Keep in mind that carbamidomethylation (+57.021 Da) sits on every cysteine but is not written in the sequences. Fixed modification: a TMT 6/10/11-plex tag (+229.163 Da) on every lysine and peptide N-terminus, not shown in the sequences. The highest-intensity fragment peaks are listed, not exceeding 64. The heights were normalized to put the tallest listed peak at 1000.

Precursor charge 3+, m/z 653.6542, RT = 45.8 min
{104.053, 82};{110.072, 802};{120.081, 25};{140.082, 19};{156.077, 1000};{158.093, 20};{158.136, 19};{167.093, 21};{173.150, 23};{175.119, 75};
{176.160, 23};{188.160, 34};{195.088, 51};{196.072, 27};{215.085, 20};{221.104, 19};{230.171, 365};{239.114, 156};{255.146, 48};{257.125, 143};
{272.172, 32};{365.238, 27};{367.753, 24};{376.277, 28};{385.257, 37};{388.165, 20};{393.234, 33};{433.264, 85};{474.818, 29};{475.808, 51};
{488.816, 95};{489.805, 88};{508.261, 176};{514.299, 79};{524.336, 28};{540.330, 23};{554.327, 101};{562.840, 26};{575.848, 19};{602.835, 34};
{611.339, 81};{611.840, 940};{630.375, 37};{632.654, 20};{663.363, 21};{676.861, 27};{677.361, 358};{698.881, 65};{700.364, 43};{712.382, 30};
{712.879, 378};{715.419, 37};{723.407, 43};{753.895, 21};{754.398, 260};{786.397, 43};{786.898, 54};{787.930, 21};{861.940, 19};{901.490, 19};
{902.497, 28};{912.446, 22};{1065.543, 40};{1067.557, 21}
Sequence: YDKIEDMAM[Oxidation]MTH - probable, 95%
Mods: oxidation on M9
Matched intensity: 74%
Backbone bonds with an ion: 11 of 11
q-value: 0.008
Precursor neutral mass: 1957.941 Da
Order not shown by the fragments: none
Peak annotations: 104.053 = imm(M), 110.072 = imm(H), 156.077 = y1, 230.171 = cleaved tag, 239.114 = y2-H2O, 257.125 = y2, 365.238 = a1, 388.165 = y3, 393.234 = b1, 433.264 = b3++, 489.805 = b4++, 508.261 = b2, 554.327 = b5++, 602.835 = b6-H2O++, 611.840 = b6++, 677.361 = b7++, 712.879 = b8++, 715.419 = int DKIE, 786.397 = b9++, 786.898 = b9++ M+1

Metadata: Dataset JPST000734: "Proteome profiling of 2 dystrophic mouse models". Source species: Mus musculus. The sample: strain: C57BL/6 background; material: tibialis anterior muscle; health: mixed: healthy and Duchenne muscular dystrophy models; multiplexed genotypes: wild type, mdx, mdx52 (3 mice each); fraction: IEF fraction 48. Protein digestion was performed with trypsin. Which instrument and fragmentation? Q Exactive and HCD.